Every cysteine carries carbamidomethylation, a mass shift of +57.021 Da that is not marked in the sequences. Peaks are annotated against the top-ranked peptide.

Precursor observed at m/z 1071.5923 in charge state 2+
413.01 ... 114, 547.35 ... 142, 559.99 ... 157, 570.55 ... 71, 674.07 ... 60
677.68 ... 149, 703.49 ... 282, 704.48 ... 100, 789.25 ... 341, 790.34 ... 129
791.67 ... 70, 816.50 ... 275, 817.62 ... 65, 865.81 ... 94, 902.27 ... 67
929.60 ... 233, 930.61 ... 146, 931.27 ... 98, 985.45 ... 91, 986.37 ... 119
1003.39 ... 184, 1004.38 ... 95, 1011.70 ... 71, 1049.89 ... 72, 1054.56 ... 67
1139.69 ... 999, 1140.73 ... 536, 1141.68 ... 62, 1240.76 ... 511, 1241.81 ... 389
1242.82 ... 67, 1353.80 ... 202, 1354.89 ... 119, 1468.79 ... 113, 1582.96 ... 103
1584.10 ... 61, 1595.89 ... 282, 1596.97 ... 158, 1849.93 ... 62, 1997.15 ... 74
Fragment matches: 547.35 [y5], 703.49 [y6 +R], 816.50 [y7 +L], 929.60 [y8 +L], 1139.69 [y10 +PL], 570.55 [y10++], 1240.76 [y11 +T], 1353.80 [y12 +I], 677.68 [y12++], 1468.79 [y13 +D], 1582.96 [y14 +N], 865.81 [y15++ +F], 931.27 [y16++ +M], 413.01 [b4], 674.07 [b6 +FN], 789.25 [b7 +D], 902.27 [b8 +I], 1003.39 [b9 +T], 1595.89 [b14], 985.45 [b9-H2O], 986.37 [b9-NH3], 704.48 [y6 iso1], 790.34 [b7 iso1], 817.62 [y7 iso1], 930.61 [y8 iso1], 1004.38 [b9 iso1], 1140.73 [y10 iso1], 1241.81 [y11 iso1], 1354.89 [y12 iso1], 1584.10 [y14 iso1], 1596.97 [b14 iso1]
Candidate sequences:
* [-17.0265]-QGIMFNDITPLLLRPGVFK (high, 99%)
Elemental formula: C101H160N24O25S
Precursor mass error: -0.3 ppm
Explained intensity: 90%
Bonds covered: 11 of 18
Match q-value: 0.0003
Measured neutral mass: 2141.170 Da
Order not fixed by the main ion series: Q1-I3, P10-L11, P15-K19

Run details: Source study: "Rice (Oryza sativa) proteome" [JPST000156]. Organism of origin: Oryza sativa. For digestion, trypsin was used. Tandem mass spectra were obtained on LTQ Orbitrap. Expect fragment mass errors of up to 0.5 m/z.